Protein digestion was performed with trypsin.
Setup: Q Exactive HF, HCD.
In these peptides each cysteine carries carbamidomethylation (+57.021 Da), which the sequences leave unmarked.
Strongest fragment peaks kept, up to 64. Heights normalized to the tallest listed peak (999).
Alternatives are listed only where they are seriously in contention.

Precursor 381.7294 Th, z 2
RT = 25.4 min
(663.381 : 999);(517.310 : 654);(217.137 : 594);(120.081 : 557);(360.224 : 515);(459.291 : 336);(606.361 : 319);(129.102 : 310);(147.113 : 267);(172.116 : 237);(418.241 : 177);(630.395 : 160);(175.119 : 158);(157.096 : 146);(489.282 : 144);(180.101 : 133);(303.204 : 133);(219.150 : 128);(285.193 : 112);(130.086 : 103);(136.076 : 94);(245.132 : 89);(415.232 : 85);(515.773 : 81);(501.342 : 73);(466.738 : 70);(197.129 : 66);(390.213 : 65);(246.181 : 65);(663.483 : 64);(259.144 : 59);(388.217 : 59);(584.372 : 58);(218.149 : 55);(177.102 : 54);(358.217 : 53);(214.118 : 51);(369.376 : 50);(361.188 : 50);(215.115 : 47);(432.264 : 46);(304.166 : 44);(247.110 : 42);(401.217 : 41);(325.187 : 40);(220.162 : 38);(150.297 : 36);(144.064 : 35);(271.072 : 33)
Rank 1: VGFVGGVK
How sure: 0.99
Calculated mass: 761.4436 Da | Precursor mass error: +0.9 ppm | Matched intensity: 51% | Cleavages seen: 7 of 7 | Precursor neutral mass: 761.444 Da | Order taken from the database: none
Assignments: 120.081: F immonium, 129.102: a2, 130.086: y1-NH3, 147.113: y1, 157.096: b2, 214.118: internal VGG, 246.181: y2, 285.193: y3-H2O, 303.204: y3, 304.166: b3, 360.224: y4, 361.188: internal GFVG, 459.291: y5, 606.361: y6, 663.381: y7